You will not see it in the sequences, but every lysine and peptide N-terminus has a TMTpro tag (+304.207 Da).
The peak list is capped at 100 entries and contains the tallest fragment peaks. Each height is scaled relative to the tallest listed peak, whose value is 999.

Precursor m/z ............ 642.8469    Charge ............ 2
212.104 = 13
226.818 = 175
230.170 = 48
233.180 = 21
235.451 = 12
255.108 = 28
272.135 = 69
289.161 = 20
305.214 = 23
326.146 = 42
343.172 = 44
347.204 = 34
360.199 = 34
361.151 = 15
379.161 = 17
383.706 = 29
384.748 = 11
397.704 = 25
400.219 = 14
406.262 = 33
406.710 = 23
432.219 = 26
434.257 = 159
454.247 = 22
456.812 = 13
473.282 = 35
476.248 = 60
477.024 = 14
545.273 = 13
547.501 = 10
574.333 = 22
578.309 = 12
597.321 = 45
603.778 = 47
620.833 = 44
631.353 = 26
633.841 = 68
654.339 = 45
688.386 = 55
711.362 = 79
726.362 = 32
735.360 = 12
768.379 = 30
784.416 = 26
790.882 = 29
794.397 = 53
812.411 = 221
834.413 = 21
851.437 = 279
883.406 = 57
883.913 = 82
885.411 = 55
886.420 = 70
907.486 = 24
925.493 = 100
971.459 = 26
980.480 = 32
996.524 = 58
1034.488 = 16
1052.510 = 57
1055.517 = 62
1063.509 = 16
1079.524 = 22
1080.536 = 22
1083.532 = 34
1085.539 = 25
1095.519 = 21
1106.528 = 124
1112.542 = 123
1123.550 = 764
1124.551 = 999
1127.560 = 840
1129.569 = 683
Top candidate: EYGGTLANR
Conf.: confident
Molecular formula: C49[13C]7H90N14[15N]2O18
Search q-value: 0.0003
Protein's organism: Bdellovibrio bacteriovorus
Neutral mass: 1283.679 Da
Order not shown by the fragments: N8-R9
Ions assigned: y2 289.161, y3 360.199, y4 473.282, y5 574.333, y6 631.353, y8 851.437, b1 434.257, b2 597.321, b3 654.339, b4 711.362, b5 812.411, b6 925.493, b7 996.524, y2-NH3 272.135, y3-NH3 343.172, y8-NH3 834.413, b5-H2O 794.397, b6-H2O 907.486, a1 406.262, a5 784.416, parent-H2O^2+ 633.841, YGGT internal 379.161, TLAN internal 400.219, intact tag 305.214

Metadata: The sample was sourced from Bdellovibrio bacteriovorus HD100. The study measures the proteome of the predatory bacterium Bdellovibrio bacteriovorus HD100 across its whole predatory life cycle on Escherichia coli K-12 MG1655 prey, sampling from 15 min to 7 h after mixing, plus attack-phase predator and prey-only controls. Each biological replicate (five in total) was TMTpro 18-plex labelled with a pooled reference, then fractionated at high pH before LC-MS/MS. Recorded for this sample: strain: HD100 and K-12 MG1655; material: cell pellet; genotype: wild type; medium: Ca/HEPES buffer. For digestion, trypsin was used. MS instrument: Orbitrap Fusion Lumos.